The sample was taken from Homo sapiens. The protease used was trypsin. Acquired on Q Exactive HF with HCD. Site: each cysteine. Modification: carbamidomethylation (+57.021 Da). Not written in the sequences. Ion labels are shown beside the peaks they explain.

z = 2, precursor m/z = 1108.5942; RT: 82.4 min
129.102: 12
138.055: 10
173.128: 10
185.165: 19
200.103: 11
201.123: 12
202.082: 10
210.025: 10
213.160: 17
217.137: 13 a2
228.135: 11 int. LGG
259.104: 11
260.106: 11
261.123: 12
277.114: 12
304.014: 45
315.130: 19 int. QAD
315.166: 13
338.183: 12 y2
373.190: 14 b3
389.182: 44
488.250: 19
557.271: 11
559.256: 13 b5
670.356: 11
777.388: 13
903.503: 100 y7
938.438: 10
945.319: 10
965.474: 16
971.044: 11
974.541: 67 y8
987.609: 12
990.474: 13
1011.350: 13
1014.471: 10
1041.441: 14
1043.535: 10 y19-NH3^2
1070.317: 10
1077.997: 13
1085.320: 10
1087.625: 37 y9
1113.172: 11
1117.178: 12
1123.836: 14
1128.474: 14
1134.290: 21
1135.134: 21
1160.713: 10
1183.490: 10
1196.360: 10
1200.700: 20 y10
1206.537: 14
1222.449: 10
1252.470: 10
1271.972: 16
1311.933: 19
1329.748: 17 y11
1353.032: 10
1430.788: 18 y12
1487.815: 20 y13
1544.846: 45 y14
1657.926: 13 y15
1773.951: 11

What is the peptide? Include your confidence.
LMQADLGGTEILAPLQNIYR, probability 99%

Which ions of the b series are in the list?
b3 and b5.

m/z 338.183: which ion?
What appears at m/z 338.183 is y2, namely the last 2 residues (YR), charge 1+.